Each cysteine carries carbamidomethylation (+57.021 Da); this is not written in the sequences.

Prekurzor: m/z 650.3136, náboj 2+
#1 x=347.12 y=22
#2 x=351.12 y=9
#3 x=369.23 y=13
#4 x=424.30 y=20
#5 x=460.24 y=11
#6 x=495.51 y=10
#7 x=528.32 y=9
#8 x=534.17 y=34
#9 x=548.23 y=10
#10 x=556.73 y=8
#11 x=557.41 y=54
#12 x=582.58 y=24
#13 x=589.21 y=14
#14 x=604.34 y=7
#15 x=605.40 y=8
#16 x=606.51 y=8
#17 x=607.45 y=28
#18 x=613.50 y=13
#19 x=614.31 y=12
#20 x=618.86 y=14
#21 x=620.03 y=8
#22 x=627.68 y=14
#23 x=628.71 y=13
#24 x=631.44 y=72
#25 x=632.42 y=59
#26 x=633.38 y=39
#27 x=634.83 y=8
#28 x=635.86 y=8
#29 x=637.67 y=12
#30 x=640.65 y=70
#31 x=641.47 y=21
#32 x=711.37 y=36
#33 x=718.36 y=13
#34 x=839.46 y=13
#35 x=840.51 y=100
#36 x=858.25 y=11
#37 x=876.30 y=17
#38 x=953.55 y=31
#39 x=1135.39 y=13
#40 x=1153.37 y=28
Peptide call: ADCIEESASALK[Label:13C(6)]
Confidence in the match: 99%
Competing matches: none in contention
Mods: a heavy SILAC label on K12
Elemental formula: C46[13C]6H88N14O22S
Intensity explained: 37%
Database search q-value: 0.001
Protein: Probable GTPase-activating protein GYL1 (GYL1, Q04322)
Position in protein: 131-142
Neutral mass: 1298.613 Da
Order not fixed by the main ion series: A1-D2, S9-K12
Ion assignments:
#1 x=347.12 y=22 [b3]
#2 x=351.12 y=9 [none]
#3 x=369.23 y=13 [none]
#4 x=424.30 y=20 [y4]
#5 x=460.24 y=11 [b4]
#6 x=495.51 y=10 [y5]
#7 x=528.32 y=9 [none]
#8 x=534.17 y=34 [none]
#9 x=548.23 y=10 [none]
#10 x=556.73 y=8 [none]
#11 x=557.41 y=54 [y10++]
#12 x=582.58 y=24 [none]
#13 x=589.21 y=14 [b5]
#14 x=604.34 y=7 [none]
#15 x=605.40 y=8 [none]
#16 x=606.51 y=8 [none]
#17 x=607.45 y=28 [none]
#18 x=613.50 y=13 [none]
#19 x=614.31 y=12 [none]
#20 x=618.86 y=14 [none]
#21 x=620.03 y=8 [none]
#22 x=627.68 y=14 [none]
#23 x=628.71 y=13 [none]
#24 x=631.44 y=72 [none]
#25 x=632.42 y=59 [none]
#26 x=633.38 y=39 [none]
#27 x=634.83 y=8 [none]
#28 x=635.86 y=8 [none]
#29 x=637.67 y=12 [none]
#30 x=640.65 y=70 [none]
#31 x=641.47 y=21 [none]
#32 x=711.37 y=36 [y7]
#33 x=718.36 y=13 [b6]
#34 x=839.46 y=13 [none]
#35 x=840.51 y=100 [y8]
#36 x=858.25 y=11 [b8-H2O]
#37 x=876.30 y=17 [b8]
#38 x=953.55 y=31 [y9]
#39 x=1135.39 y=13 [none]
#40 x=1153.37 y=28 [none]

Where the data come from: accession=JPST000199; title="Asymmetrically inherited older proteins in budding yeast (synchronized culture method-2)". The biological source of the sample is Saccharomyces cerevisiae. Experimental condition: run type: fraction series; material: daughter cells; time: one synchronized cell cycle from virgin G1 cells; fraction: 2. Digestion: trypsin. The instrument was LTQ Orbitrap. Expect fragment mass errors of up to 0.5 m/z.